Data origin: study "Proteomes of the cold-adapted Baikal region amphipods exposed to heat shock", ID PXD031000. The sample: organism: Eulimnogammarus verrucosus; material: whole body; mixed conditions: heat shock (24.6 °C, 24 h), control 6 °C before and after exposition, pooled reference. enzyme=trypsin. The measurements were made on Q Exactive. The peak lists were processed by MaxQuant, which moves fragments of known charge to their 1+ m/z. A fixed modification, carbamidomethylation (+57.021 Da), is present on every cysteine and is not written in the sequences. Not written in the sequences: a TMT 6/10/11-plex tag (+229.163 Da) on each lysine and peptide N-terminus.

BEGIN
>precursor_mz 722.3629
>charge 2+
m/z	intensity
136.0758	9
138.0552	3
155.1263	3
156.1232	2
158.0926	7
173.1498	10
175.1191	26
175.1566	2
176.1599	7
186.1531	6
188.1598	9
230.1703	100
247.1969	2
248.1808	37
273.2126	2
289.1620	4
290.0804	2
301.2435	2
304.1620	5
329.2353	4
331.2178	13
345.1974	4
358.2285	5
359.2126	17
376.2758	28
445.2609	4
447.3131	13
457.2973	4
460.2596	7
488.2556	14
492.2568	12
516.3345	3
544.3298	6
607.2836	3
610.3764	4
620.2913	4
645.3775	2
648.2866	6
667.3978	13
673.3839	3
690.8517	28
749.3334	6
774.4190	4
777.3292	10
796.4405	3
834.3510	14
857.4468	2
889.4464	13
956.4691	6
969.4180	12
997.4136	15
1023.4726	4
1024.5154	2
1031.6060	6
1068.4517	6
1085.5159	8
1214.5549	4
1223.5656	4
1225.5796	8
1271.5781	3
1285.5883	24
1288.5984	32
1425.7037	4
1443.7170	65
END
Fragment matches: {"y1": 376.28, "y2": 447.31, "y3": 610.38, "y4": 667.40, "y5": 796.44, "y6": 956.47, "y7": 1085.52, "b1": 359.21, "b2": 488.26, "b3": 648.29, "b4": 777.33, "b5": 834.35, "b6": 997.41, "b7": 1068.45, "a1": 331.22, "a2": 460.26, "a3": 620.29, "a4": 749.33, "a6": 969.42, "prec": 1443.72, "imm. Y": 136.08, "cleaved tag": 230.17}
Top candidate: EECEGYAK
Estimated confidence: secure
Could also be: none in contention
Precursor error: -0.3 ppm
Share of listed intensity explained: 54%
Bonds covered: 7 of 7
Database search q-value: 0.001